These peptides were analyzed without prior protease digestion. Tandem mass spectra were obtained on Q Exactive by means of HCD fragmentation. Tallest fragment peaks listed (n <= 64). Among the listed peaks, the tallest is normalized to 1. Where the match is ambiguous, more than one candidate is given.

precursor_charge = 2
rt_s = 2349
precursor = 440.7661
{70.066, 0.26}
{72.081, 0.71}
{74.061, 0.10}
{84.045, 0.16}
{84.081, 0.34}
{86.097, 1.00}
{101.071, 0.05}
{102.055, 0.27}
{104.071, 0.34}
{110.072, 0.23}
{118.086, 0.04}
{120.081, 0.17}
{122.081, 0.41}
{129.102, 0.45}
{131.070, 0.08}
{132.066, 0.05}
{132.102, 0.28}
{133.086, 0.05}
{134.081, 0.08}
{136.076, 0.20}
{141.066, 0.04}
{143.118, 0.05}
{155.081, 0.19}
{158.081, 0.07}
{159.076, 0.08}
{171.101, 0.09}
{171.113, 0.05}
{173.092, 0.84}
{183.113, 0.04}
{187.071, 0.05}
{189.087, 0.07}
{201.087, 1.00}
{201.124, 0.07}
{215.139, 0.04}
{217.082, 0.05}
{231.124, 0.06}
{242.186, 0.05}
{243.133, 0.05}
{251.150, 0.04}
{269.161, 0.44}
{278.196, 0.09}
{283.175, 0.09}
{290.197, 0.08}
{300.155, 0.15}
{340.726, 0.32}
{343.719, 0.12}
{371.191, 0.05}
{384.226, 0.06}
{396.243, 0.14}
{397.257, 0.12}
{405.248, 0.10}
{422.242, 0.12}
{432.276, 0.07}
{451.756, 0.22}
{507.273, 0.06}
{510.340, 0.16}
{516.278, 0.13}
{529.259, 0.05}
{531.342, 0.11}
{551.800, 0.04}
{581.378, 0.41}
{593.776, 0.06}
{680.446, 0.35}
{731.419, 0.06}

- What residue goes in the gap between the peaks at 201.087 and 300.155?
  The spacing of 99.068 matches valine (V), whose residue mass is 99.068.

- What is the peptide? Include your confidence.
  * AEVALKHL [firm]

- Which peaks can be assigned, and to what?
  V immonium	72.081
E-H2O immonium	84.045
K-NH3 immonium	84.081
L/I immonium	86.097
E immonium	102.055
H immonium	110.072
y(1)	132.102
int VA-CO	143.118
int VA	171.113
a(2)	173.092
b(2)	201.087
int LK	242.186
y(2)-H2O	251.150
y(2)	269.161
b(3)	300.155
y(6) 2+	340.726
b(4)	371.191
y(7)-H2O 2+	396.243
y(3)	397.257
y(7) 2+	405.248
y(4)	510.340
y(5)	581.378
y(6)	680.446
b(7)-H2O	731.419

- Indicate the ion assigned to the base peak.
  Ion b(2) is the peak at m/z 201.087: the first 2 residues (AE), charge 1+.

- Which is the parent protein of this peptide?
  RISC-loading complex subunit TARBP2 (TARBP2, Q15633), residues 88 to 95.

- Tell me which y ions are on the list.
  y1, y2, y3, y4, y5, y6 and y7.

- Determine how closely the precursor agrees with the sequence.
  theoretical_mz=440.7662; error=-0.2 ppm.